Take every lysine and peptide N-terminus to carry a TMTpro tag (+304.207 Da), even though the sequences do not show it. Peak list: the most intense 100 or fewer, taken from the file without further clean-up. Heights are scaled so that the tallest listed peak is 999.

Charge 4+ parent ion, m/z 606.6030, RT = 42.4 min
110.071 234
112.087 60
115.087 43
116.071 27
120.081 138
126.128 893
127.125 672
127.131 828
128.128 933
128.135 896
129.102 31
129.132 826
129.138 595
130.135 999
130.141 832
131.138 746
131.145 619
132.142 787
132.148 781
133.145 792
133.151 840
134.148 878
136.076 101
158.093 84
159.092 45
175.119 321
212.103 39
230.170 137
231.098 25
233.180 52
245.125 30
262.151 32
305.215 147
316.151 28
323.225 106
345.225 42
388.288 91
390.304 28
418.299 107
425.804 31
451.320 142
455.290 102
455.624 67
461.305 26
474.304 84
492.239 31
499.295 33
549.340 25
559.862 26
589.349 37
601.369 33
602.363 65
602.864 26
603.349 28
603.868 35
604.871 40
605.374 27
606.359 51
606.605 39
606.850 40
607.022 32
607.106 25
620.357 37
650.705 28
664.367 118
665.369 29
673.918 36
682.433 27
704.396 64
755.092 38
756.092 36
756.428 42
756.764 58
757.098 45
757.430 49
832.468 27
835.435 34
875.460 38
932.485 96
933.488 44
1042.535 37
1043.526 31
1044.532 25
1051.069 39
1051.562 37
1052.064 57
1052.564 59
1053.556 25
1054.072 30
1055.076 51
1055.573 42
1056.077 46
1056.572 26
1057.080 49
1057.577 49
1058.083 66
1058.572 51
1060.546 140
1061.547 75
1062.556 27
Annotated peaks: 175.119 is y1 +R | 262.151 is y2 +S | 474.304 is y4 +IV | 603.349 is y5 +E | 704.396 is y6 +T | 835.435 is y7 +M | 932.485 is y8 +P | 1060.546 is y9 +Q | 418.299 is b1 +L | 425.804 is b2^2+ +K | 682.433 is b6^2+ | 455.290 is b6^3+ | 650.705 is b11^3+ | 158.093 is y1-17 | 245.125 is y2-17 | 1042.535 is y9-18 | 1043.526 is y9-17 | 559.862 is b4-17^2+ | 673.918 is b6-17^2+ | 390.304 is a1 | 606.605 is p^4+ | 112.087 is immonium R-17 | 305.215 is whole tag | 126.128 is tag reporter | 127.125 is tag reporter | 127.131 is tag reporter | 128.128 is tag reporter | 128.135 is tag reporter | 129.132 is tag reporter | 129.138 is tag reporter | 130.135 is tag reporter | 130.141 is tag reporter | 131.138 is tag reporter | 131.145 is tag reporter | 132.142 is tag reporter | 132.148 is tag reporter | 133.145 is tag reporter | 133.151 is tag reporter | 134.148 is tag reporter | 455.624 is b6^3+ isotope | 933.488 is y8 isotope | 1044.532 is y9-17 isotope | 1061.547 is y9 isotope | 1062.556 is y9 2nd isotope
Ranking:
1. LKERLDQPMTEIVSR: 0.99
Elemental formula: C93[13C]14H185N25[15N]4O31S | Calculated mass: 2422.3863 Da | Precursor mass error: -1.4 ppm | Measured neutral mass: 2422.383 Da | Order not shown by the fragments: E3-D6, I12-V13

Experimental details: Source organism: Homo sapiens. Sample details: strain: LNCaP; material: nuclear lysate. Cleaved with trypsin. Instrument = Orbitrap Exploris 480; fragmentation = HCD.